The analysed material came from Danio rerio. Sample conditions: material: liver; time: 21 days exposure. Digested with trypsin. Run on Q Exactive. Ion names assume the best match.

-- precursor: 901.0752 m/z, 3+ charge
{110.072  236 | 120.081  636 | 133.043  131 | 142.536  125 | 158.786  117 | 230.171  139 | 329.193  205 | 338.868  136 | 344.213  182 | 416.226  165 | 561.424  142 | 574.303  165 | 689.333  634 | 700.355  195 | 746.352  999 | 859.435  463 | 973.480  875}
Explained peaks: 110.072 [imm(H)], 120.081 [imm(F)], 133.043 [imm(C(cam))], 230.171 [tag ion], 329.193 [y3+], 344.213 [b1+], 416.226 [y4+], 574.303 [b3+], 689.333 [b4+], 700.355 [y6+], 746.352 [b5+], 859.435 [b6+], 973.480 [b7+]
Proposed peptide: (tmt)-NTEDGLNLFDGSDSC(cam)FFHSGPR
Probability: 0.90
Formula: C113[13C]4H170N31[15N]O40S; Monoisotopic mass: 2700.2077 Da; Mass error: -1.5 ppm; Order taken from the database: T2-E3, L8-F16, F17-H18, G20-R22